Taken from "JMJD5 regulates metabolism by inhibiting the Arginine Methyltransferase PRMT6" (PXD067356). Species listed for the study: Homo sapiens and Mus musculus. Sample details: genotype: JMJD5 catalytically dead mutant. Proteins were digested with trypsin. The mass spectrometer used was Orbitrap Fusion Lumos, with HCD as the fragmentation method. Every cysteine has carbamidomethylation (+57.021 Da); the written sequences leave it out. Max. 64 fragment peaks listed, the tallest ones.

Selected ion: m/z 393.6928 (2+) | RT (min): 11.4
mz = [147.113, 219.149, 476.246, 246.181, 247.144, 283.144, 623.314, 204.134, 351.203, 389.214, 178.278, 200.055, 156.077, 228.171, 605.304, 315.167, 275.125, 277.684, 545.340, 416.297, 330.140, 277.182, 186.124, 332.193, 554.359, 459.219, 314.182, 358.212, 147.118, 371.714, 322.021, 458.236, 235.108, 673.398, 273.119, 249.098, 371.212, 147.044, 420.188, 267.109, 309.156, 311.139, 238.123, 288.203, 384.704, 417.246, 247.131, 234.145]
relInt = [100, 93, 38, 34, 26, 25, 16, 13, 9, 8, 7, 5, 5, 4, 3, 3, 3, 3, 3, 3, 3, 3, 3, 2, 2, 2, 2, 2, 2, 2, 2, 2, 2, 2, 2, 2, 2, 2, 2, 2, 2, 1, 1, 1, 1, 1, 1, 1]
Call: YFSGQGK (99%)
Modified residues: none; Formula: C36H51N9O11; Calculated monoisotopic mass: 785.3708 Da; Cleavages seen: 6 of 6; Source protein: M-phase inducer phosphatase 3 (CDC25C, P30307)
Labelled peaks: 147.113 is y1, 186.124 is y2-H2O, 204.134 is y2, 235.108 is internal FS, 273.119 is internal SGQ, 283.144 is a2, 311.139 is b2, 314.182 is y3-H2O, 315.167 is y3-NH3, 330.140 is internal SGQG, 332.193 is y3, 389.214 is y4, 420.188 is internal FSGQ, 458.236 is y5-H2O, 459.219 is y5-NH3, 476.246 is y5, 605.304 is y6-H2O, 623.314 is y6